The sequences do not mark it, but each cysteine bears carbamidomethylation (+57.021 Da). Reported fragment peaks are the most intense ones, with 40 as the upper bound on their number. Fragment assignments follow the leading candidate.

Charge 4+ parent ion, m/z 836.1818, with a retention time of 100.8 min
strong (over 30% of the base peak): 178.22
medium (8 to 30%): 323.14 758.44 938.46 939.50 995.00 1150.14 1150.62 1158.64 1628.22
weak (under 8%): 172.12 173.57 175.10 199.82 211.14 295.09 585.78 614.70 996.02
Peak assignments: 758.44 -> y7, 995.00 -> y18^2+, 1158.64 -> y10
ID: QFIDSNPNQPLVILEMESGASAK(gg)ALNEALK (low)
Neutral mass: 3340.698 Da

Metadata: This sample is of Homo sapiens origin. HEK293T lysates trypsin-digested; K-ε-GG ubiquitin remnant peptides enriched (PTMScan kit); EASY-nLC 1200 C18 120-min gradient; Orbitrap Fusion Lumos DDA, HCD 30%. Sample conditions: strain: HEK293T; material: cells; genotype: mysterin RING finger and RZ finger mutant (H4014N/H4509A) overexpression; extract: K-ε-GG ubiquitin remnant peptide enrichment. Cleaved with trypsin. MS2 spectra: HCD, acquired on Orbitrap Fusion Lumos.